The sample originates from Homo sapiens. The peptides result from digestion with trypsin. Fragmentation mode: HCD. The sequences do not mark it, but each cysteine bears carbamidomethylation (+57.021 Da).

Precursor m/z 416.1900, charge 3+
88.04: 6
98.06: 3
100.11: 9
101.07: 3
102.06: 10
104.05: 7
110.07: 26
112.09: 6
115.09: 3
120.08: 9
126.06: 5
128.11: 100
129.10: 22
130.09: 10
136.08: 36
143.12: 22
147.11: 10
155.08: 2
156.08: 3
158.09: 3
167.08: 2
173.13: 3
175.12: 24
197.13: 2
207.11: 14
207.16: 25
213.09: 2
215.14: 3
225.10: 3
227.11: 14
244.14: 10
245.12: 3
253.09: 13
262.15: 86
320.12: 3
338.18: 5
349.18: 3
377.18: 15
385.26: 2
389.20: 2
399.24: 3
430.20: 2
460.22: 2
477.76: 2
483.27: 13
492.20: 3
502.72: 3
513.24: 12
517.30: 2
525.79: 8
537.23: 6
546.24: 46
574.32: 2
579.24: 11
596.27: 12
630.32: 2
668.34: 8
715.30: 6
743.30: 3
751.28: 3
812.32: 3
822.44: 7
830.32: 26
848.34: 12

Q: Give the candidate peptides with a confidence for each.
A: [Acetyl]-ISRPGDSDDSR - 99%

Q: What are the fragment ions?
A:
Imm-D	88.04
Imm-R-17	112.09
a1	128.11
internal PG	155.08
y1-17	158.09
y1	175.12
a2	215.14
y2-18	244.14
y2-17	245.12
y2	262.15
y3	377.18
b3	399.24
y4	492.20
y9^2	502.72
y10-18^2	537.23
y10^2	546.24
y5	579.24
b6	668.34
y7	751.28
y8-18	830.32
y8	848.34

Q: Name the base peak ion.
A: That's a1 at m/z 128.11, in other words the first residue (I), charge 1+, minus CO.

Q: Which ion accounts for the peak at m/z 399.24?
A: m/z: 399.24 | Ion: b3 | Description: the first 3 residues (ISR), charge 1+